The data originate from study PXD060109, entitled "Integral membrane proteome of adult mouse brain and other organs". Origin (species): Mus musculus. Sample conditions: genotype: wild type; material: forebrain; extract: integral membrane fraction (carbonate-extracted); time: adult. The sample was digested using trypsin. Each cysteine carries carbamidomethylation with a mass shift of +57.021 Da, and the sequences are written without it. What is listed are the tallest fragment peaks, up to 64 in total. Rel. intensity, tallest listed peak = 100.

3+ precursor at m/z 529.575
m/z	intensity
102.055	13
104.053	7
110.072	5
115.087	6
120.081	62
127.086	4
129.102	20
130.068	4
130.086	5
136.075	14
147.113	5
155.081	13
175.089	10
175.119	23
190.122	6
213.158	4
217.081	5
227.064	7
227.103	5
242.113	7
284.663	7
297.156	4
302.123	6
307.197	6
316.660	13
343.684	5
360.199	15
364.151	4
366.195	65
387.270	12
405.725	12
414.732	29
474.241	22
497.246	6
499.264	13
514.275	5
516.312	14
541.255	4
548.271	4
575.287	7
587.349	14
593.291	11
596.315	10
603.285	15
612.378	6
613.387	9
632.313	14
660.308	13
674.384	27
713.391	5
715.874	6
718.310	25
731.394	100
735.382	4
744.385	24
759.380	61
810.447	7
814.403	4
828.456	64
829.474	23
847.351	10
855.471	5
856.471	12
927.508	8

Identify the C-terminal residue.
Arginine, symbol R.

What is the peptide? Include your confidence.
TKTDFFEDENGQR (prob. 99%)

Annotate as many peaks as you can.
imm. E	102.055
imm. F	120.081
y1	175.119
y3	360.199
internal TDF	364.151
y4	474.241
b5-18	575.287
b5	593.291
y5	603.285
y6	718.310
y7	847.351
Another precursor seems to contribute: VGGREPYPGSAEVIR [z=3] - y3 387.270, b5 499.264, y4 516.312, y5 587.349, b6 596.315, y6 674.384, b7 759.380, y8 828.456